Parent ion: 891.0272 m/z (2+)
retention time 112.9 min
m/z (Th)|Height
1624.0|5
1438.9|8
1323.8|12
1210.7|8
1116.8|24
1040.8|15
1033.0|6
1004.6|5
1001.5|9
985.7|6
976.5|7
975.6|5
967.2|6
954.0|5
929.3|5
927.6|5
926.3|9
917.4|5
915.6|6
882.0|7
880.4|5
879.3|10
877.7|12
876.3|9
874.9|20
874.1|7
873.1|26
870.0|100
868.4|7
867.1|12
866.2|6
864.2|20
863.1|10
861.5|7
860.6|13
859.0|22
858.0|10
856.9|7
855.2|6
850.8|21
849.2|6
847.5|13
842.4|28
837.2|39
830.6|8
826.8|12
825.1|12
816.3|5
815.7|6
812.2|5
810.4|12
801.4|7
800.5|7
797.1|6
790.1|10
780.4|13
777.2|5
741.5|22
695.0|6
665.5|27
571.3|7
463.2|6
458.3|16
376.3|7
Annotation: 376.3 [y1 +K(+229.16)] | 463.2 [y2 +S] | 665.5 [y4 +TT] | 780.4 [y5 +D] | 1040.8 [y7 +FI] | 1210.7 [y8 +K(+42.01)] | 1323.8 [y9 +L] | 1438.9 [y10 +D] | 458.3 [b2 +(+229.16)-ID] | 571.3 [b3 +L] | 741.5 [b4 +K(+42.01)] | 1001.5 [b6 +FI] | 1116.8 [b7 +D] | 860.6 [a5] | 882.0 [prec-H2O(2+)]
ID: (+229.16)-IDLK(+42.01)FIDTTSK(+229.16)
Confidence: 99%
Runners-up: none found
Modifications: a TMT 6/10/11-plex tag on the N-terminus, acetylation on K4 and a TMT 6/10/11-plex tag on K11; Formula: C76[13C]8H139N15[15N]2O24; Precursor error: +0.6 ppm; Cleavages seen: 8 of 10; Protein match: Large ribosomal subunit protein uL3 (RPL3, P39023); Position in protein: 363-373; Measured neutral mass: 1780.040 Da

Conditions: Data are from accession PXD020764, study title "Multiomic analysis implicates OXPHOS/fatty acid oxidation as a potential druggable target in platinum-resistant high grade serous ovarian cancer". Sample: Homo sapiens. Sample details: material: cells; health: high grade serous ovarian cancer; extract: acetyl-lysine peptide enrichment (acetylome); multiplexed conditions: cell line pairs (platinum-sensitive and resistant), carboplatin 8 h, 24 h or vehicle, plus bridge channel. The protein sample was treated with trypsin for digestion. Instrument used: Orbitrap Fusion. Fragmentation used: CID. MS2 resolution: low (0.5 m/z tolerance).